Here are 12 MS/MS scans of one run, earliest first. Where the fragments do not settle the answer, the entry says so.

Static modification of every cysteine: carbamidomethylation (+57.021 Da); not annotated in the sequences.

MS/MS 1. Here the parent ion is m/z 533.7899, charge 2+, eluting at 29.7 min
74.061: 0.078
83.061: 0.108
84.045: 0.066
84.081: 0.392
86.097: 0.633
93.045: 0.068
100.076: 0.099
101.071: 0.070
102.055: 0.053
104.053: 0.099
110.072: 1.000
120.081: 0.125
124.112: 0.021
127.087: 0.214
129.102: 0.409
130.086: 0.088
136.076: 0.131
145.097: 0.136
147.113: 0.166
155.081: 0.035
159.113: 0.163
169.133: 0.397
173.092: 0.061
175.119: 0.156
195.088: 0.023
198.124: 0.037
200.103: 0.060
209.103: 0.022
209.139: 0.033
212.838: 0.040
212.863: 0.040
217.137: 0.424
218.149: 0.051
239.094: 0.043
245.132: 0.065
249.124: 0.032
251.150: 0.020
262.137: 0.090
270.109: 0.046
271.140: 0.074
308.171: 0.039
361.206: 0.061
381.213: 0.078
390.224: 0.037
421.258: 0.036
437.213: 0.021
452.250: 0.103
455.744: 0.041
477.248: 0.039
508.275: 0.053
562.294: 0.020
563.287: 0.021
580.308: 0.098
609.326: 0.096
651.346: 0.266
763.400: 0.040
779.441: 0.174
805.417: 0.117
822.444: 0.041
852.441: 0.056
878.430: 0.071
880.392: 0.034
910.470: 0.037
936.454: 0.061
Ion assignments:
86.097 imm. L/I
217.137 a2+
129.102 y1-H2O+
84.081 imm. K-NH3
651.346 y6+
147.113 y1+
136.076 imm. Y
805.417 y7-NH3+
452.250 y4+
104.053 imm. M
580.308 y5+
130.086 y1-NH3+
381.213 y3+
271.140 int AQA
101.071 imm. Q
84.045 imm. Q-NH3
245.132 b2+
936.454 y8-NH3+
218.149 y2+
822.444 y7+
477.248 y8++
563.287 y5-NH3+
Proposed sequence: IMK[+43.0058]AQAYAK
Estimated confidence: 85%
Competing matches: [+43.0058]-IMKAQAYAK (prob. 5%)
These differ only in where the modification sits.
Monoisotopic mass: 1065.5641 Da
Share of listed intensity explained: 47%
Protein: Histidine kinase/HSP90-like ATPase domain-containing protein (DPMN_005153, A0A9D4MS56)
Position in protein: 661-669
Taxon: Dreissena polymorpha
Stretches of unproven order: none

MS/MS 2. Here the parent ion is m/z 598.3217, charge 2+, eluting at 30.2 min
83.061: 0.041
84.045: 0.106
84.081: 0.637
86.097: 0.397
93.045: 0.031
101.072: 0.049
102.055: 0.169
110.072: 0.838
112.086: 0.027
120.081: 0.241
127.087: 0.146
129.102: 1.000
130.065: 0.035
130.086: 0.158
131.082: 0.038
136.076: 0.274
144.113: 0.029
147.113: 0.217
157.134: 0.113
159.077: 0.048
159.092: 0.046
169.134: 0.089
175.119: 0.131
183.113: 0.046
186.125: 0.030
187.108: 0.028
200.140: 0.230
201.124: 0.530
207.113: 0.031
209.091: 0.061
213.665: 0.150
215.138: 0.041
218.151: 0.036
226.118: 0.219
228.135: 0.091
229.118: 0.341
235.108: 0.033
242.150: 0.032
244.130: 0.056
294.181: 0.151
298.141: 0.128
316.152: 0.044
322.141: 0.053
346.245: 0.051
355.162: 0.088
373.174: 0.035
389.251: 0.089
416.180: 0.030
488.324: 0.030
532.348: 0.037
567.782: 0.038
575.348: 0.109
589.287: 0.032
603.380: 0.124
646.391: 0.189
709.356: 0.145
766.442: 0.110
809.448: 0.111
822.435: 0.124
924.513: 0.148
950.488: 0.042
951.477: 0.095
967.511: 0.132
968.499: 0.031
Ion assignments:
129.102 y1-H2O+
84.081 imm. K-NH3
201.124 a2+
229.118 b2+
136.076 imm. Y
200.140 y2-H2O+
147.113 y1+
646.391 y6+
102.055 imm. E
130.086 y1-NH3+
967.511 y9+
298.141 b3-H2O+
809.448 y7+
575.348 y5+
84.045 imm. E-H2O
389.251 y3+
322.141 int SAY
316.152 b3+
950.488 y9-NH3+
218.151 y2+
488.324 y4+
Proposed sequence: VESAYASVK[+43.0058]AK
Estimated confidence: 85%
Competing matches: something unlisted (prob. 15%)
Monoisotopic mass: 1194.6245 Da
Share of listed intensity explained: 51%
Protein: Tumor protein D54 (DPMN_069809, A0A9D3Z1V7)
Position in protein: 169-179
Taxon: Dreissena polymorpha
Stretches of unproven order: V1-E2

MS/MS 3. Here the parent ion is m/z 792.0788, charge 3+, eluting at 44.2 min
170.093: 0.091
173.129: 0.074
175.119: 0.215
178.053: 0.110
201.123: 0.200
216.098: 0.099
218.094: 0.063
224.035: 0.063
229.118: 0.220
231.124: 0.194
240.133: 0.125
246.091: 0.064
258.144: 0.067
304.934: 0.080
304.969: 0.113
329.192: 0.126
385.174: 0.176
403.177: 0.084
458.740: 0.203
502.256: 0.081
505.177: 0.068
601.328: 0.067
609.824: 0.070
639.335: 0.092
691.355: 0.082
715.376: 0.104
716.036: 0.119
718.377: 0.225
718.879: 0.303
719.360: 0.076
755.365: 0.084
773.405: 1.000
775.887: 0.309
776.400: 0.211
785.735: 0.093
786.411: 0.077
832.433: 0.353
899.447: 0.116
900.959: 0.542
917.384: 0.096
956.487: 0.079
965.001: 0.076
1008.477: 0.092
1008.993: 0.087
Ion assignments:
900.959 y17++
832.433 y16++
775.887 y15++
718.879 y14++ iso1
718.377 y14++
229.118 b2+
175.119 y1+
458.740 y9++
201.123 a2+
329.192 y3+
899.447 y9-NH3+
216.098 int SQ
785.735 prec-NH3+++
639.335 y7-NH3+
691.355 b6-H2O+
502.256 y10++
956.487 y18-NH3++
965.001 y18++
Proposed sequence: LDSQKHIDFALTSPYGGGRPGR with an M+2 precursor
Estimated confidence: 90%
Competing matches: n/a
Monoisotopic mass: 2371.2033 Da
Share of listed intensity explained: 50%
Protein: Small ribosomal subunit protein uS4 (DPMN_034280, A0A9D4M7K8)
Position in protein: 60-81
Taxon: Dreissena polymorpha
Stretches of unproven order: L1-D2, S3-Q4, F9-T12, P14-R19, P20-G21

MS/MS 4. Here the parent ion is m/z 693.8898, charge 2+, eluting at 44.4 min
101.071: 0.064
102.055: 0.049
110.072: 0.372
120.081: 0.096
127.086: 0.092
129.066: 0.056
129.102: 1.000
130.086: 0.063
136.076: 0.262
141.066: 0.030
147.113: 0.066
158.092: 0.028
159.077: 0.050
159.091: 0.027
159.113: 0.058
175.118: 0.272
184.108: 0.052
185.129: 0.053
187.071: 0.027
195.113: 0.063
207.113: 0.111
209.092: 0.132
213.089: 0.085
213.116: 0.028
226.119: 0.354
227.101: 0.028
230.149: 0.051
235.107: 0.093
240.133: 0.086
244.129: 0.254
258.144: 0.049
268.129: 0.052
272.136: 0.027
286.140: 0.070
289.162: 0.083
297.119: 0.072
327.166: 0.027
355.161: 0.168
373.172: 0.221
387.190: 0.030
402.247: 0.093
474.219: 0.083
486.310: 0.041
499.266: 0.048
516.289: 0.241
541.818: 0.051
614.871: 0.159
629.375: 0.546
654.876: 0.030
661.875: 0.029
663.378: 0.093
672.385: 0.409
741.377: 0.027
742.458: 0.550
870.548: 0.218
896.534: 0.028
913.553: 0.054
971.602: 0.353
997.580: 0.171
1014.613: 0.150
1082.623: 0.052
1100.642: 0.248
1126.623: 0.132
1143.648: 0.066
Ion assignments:
742.458 y6+
629.375 y5+
226.119 b2-H2O+
175.118 y1+
244.129 b2+
516.289 y4+
373.172 b3+
997.580 y8-NH3+
355.161 b3-H2O+
1014.613 y8+
1126.623 y9-NH3+
402.247 y3+
240.133 int KE-H2O
474.219 b4+
289.162 y2+
1143.648 y9+
913.553 y7+
230.149 int KE-CO
258.144 int KE
102.055 imm. E
499.266 y4-NH3+
896.534 y7-NH3+
158.092 y1-NH3+
227.101 b2-NH3+
272.136 y2-NH3+
741.377 b6-NH3+
Proposed sequence: DKETK[+43.0058]ILNLNR
Estimated confidence: 90%
Competing matches: n/a
Monoisotopic mass: 1385.7627 Da
Share of listed intensity explained: 45%
Protein: Myosin motor domain-containing protein (DPMN_026642, A0A9D4RDQ0)
Position in protein: 1373-1383
Taxon: Dreissena polymorpha
Stretches of unproven order: D1-K2

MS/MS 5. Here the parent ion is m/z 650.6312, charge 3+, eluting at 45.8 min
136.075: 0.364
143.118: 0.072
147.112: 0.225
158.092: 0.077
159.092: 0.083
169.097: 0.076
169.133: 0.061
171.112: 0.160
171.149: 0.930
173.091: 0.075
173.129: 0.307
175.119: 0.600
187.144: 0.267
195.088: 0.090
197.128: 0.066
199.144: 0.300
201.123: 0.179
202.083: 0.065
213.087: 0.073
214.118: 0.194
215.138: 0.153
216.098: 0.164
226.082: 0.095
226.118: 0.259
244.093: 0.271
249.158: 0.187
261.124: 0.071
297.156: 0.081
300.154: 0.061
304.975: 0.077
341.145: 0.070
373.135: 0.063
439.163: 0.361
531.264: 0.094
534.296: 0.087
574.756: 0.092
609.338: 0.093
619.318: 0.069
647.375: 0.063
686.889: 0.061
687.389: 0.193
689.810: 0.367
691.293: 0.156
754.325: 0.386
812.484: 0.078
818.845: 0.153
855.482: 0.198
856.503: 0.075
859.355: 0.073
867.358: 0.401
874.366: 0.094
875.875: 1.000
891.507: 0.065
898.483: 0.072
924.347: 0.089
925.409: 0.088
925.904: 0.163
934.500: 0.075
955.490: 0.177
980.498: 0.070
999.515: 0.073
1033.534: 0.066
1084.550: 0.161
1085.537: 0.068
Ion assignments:
875.875 y14++
171.149 a2+
175.119 y1+
867.358 y14-NH3++
754.325 y12++
689.810 y11++
199.144 b2+
244.093 int NE
214.118 int VN
216.098 int NE-CO
925.904 y15++ iso1
691.293 y6+
818.845 y13++
226.082 int NE-H2O
531.264 y5+
574.756 y9++
925.409 y15++
159.092 imm. W
158.092 y1-NH3+
373.135 int NEE
Proposed sequence: VVNEEMVRDWCGQNGR with an M+1 precursor
Estimated confidence: 99%
Competing matches: n/a
Monoisotopic mass: 1947.8680 Da
Share of listed intensity explained: 51%
Protein: small monomeric GTPase (DPMN_106531, A0A9D4K550)
Position in protein: 149-164
Taxon: Dreissena polymorpha
Stretches of unproven order: M6-V7, R8-W10, G12-G15

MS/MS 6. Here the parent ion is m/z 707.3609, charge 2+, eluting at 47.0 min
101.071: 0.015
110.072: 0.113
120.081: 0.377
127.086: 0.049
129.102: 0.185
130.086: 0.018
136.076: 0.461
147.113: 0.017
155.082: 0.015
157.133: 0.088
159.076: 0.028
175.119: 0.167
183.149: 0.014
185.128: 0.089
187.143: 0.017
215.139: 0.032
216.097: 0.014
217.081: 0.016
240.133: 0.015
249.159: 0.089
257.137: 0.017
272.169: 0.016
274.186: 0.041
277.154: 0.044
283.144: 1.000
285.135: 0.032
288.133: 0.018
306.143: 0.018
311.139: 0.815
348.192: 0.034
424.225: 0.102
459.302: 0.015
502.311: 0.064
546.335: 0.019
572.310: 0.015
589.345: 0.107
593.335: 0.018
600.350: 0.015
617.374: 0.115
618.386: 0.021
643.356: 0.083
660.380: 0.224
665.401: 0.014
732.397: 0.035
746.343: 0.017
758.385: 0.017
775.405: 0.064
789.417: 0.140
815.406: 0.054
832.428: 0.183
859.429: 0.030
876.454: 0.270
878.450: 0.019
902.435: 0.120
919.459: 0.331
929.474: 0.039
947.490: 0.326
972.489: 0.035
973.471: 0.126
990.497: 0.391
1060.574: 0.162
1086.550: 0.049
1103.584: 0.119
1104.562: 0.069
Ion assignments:
283.144 a2+
311.139 b2+
136.076 imm. Y
990.497 y10+
120.081 imm. F
919.459 y9+
660.380 y6+
832.428 y8+
175.119 y1+
973.471 y10-NH3+
902.435 y9-NH3+
1103.584 y11+
589.345 y5+
424.225 b3+
185.128 int IA
249.159 int YI-CO
157.133 int IA-CO
643.356 y6-NH3+
775.405 y7+
502.311 y4+
815.406 y8-NH3+
1086.550 y11-NH3+
277.154 int YI
274.186 y2+
972.489 y10-H2O+
348.192 int YIA
159.076 int AS
758.385 y7-NH3+
572.310 y5-NH3+
216.097 int ASG
Proposed sequence: FYIASGDASGK[+43.0058]VR
Estimated confidence: 85%
Competing matches: something unlisted (prob. 15%)
Monoisotopic mass: 1412.7048 Da
Share of listed intensity explained: 73%
Protein: Actin-interacting protein 1 (DPMN_067176, A0A9D4BL51)
Position in protein: 72-84
Taxon: Dreissena polymorpha
Stretches of unproven order: F1-Y2, G10-K11

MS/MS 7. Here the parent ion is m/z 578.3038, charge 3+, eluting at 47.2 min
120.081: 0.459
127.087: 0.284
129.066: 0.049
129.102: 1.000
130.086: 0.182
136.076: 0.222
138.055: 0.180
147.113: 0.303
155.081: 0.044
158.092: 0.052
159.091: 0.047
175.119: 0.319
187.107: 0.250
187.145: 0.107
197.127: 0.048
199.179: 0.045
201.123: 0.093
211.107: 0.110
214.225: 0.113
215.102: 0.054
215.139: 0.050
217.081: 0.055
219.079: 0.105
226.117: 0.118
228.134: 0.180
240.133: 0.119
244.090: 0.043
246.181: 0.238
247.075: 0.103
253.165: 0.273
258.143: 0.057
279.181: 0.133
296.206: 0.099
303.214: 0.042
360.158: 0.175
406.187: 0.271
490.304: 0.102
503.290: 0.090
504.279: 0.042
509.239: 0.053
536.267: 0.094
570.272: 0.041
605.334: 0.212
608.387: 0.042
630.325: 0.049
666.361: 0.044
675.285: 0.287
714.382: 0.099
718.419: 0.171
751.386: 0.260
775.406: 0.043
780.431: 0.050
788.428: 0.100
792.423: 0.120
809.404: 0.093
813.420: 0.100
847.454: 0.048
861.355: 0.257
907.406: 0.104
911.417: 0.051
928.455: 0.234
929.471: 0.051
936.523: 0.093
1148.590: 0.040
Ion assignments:
129.102 y1-H2O+
147.113 y1+
246.181 y2+
605.334 y5+
130.086 y1-NH3+
228.134 b2+
718.419 y6+
211.107 b2-NH3+
490.304 y4+
847.454 y7+
666.361 b7-H2O+
Proposed sequence: VQEKGAASNELDMIVK with an M+1 precursor
Estimated confidence: 90%
Competing matches: n/a
Monoisotopic mass: 1730.8873 Da
Share of listed intensity explained: 29%
Protein: 14-3-3 protein epsilon (DPMN_015443, A0A9D4S663)
Position in protein: 70-85
Taxon: Dreissena polymorpha
Stretches of unproven order: V1-Q2, E3-N9, M13-I14

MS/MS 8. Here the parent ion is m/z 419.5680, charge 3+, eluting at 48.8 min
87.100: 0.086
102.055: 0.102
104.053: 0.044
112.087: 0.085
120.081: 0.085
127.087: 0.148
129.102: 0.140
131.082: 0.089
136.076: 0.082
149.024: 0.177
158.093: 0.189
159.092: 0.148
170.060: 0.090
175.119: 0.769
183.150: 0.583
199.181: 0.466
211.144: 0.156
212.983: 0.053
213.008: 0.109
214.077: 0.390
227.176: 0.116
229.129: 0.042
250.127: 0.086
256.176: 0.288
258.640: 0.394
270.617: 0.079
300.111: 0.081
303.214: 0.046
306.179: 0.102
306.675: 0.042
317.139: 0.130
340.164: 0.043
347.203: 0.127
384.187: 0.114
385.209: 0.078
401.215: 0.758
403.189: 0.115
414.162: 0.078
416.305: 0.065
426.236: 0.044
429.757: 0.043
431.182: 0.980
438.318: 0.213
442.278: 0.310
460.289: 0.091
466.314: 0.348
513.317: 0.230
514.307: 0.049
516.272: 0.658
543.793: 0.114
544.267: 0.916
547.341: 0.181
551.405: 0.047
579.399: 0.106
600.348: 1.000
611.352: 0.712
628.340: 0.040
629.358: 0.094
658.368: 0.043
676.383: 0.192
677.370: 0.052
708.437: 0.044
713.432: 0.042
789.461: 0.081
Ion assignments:
600.348 y6+
431.182 b3+
544.267 b4+
175.119 y1+
516.272 a4+
442.278 y4-H2O+
513.317 y5-H2O+
158.093 y1-NH3+
317.139 b2+
347.203 y3+
403.189 a3+
460.289 y4+
112.087 imm. R-NH3
300.111 b2-NH3+
713.432 y7+
229.129 y2-NH3+
Proposed sequence: CRNIIS[-18.0106]ALTAR
Estimated confidence: 40%
Competing matches: CRNIISALT[-18.0106]AR (prob. 15%); something unlisted (prob. 45%)
These differ only in where the modification sits.

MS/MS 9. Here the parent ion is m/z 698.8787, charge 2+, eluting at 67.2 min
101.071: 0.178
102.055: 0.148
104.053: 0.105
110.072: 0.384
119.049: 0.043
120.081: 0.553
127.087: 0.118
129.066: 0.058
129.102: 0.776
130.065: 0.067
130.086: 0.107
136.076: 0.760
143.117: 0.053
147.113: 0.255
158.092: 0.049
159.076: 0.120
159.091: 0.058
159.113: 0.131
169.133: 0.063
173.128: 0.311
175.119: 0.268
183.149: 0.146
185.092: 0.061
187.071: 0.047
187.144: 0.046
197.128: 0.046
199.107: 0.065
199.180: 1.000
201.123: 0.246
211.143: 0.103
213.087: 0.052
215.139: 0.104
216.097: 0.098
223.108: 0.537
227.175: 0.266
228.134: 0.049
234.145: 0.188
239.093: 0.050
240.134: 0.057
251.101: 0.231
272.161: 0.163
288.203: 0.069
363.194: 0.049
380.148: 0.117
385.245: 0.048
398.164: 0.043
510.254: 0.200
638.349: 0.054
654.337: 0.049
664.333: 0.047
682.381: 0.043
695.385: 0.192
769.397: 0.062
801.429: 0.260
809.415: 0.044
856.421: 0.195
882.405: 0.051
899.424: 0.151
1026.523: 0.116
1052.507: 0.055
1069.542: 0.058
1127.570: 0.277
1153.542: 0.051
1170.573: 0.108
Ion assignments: no assignments
Proposed sequence: unidentified

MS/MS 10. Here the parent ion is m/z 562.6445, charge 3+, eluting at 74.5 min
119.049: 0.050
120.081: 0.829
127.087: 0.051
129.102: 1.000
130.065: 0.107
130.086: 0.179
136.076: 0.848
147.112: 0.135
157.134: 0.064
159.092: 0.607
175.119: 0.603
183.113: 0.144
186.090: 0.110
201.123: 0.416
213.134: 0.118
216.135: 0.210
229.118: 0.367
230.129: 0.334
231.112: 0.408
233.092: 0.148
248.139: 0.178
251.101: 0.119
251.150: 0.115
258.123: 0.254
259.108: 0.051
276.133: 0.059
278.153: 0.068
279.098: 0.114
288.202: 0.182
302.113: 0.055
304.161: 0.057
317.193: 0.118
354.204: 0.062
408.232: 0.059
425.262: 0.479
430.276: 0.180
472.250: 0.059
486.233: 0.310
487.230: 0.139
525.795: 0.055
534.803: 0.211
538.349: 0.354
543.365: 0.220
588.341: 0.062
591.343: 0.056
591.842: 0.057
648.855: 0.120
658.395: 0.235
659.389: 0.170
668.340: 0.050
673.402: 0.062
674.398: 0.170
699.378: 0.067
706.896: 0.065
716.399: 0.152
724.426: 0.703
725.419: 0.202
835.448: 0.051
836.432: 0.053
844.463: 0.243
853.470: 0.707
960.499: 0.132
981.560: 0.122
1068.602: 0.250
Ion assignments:
120.081 imm. F
853.470 y6+
724.426 y5+
159.092 imm. W
175.119 y1+
425.262 y3+
201.123 int LS
229.118 int LD
538.349 y4+
486.233 b4-H2O+
258.123 b2-H2O+
1068.602 y8+
534.803 y8++
216.135 int SK
288.202 y2+
248.139 a2+
183.113 int LS-H2O
981.560 y7+
648.855 y10++
213.134 y3++
251.150 int LH
354.204 y5-NH3++
276.133 b2+
408.232 y3-NH3+
472.250 b8-H2O++
591.842 y9++ iso1
591.343 y9++
525.795 y8-H2O++
836.432 y6-NH3+
835.448 y6-H2O+
259.108 b2-NH3+
Proposed sequence: QFLDLSKEWLHLR with an M+1 precursor
Estimated confidence: 99%
Competing matches: n/a
Monoisotopic mass: 1683.9097 Da
Share of listed intensity explained: 56%
Protein: NIPSNAP domain-containing protein (DPMN_162890, A0A9D4ITY3)
Position in protein: 49-61
Taxon: Dreissena polymorpha
Stretches of unproven order: Q1-F2

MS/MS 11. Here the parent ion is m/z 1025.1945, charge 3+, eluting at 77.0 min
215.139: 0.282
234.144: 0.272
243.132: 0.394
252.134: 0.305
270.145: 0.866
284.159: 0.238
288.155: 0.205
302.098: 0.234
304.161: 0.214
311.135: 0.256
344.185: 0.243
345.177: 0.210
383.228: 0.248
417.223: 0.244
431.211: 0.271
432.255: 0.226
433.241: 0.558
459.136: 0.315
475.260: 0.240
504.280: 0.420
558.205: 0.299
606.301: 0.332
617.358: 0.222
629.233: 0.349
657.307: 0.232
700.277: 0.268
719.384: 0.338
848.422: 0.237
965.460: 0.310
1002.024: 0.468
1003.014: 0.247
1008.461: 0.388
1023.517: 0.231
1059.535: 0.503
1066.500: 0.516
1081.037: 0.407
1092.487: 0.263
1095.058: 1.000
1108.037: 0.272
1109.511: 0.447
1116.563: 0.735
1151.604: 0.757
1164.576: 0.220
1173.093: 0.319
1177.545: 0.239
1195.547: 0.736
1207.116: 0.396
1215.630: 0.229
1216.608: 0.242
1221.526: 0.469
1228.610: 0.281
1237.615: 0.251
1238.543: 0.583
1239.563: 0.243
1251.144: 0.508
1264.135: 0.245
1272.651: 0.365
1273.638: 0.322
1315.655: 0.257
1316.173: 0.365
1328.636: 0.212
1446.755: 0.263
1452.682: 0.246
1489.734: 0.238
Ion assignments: no assignments
Proposed sequence: unknown

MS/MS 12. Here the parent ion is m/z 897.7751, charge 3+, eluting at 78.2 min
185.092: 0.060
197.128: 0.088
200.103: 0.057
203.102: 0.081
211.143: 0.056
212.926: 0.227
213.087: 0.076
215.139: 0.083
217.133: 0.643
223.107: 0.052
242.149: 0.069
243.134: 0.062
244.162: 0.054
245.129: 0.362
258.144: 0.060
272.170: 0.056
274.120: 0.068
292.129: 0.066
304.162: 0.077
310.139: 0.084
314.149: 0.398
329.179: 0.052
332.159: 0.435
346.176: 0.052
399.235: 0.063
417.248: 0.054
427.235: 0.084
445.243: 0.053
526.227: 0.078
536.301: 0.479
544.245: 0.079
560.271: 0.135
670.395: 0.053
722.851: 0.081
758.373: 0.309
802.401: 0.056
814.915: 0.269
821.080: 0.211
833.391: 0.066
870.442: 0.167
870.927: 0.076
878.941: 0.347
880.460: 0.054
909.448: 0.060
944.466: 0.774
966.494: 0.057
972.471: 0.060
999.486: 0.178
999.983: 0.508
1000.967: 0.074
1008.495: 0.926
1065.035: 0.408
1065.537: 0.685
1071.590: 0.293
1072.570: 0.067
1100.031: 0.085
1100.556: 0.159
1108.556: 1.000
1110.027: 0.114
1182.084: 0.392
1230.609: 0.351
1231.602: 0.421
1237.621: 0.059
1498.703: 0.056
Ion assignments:
1108.556 y19++
1008.495 y17++
944.466 y16++
1065.537 y18++ iso1
217.133 int PF-CO
999.983 y17-NH3++
536.301 y9++
332.159 int PFS
1065.035 y18++
314.149 int PFS-H2O
1182.084 y20++
245.129 int PF
1230.609 y21++
878.941 y15++
758.373 y13++
1071.590 y9+
814.915 y14++
999.486 y17-H2O++
870.442 y15-NH3++
560.271 y5+
1100.031 y19-NH3++
310.139 b3-H2O+
215.139 int LE-CO
203.102 a2+
722.851 y12++
544.245 b5-H2O+
304.162 y2+
213.087 b2-H2O+
242.149 int IQ
399.235 int RLE
243.134 int LE
802.401 y7+
1498.703 y13-NH3+
445.243 int PFSI
329.179 int SIQ
346.176 int TPF
Proposed sequence: ETPFSIQMQIAEEDLRLEQGAER with an M+1 precursor
Estimated confidence: 99%
Competing matches: n/a
Monoisotopic mass: 2689.3017 Da
Share of listed intensity explained: 80%
Protein: EF-hand domain-containing protein (DPMN_031890, A0A9D4RIF1)
Position in protein: 332-354
Taxon: Dreissena polymorpha
Stretches of unproven order: E1-T2, E12-D14, L15-R16, L17-E18, Q19-A21, E22-R23

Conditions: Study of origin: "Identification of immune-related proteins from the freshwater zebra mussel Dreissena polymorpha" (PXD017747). The material is from Dreissena polymorpha. Protease: trypsin. The instrument used was Q Exactive HF.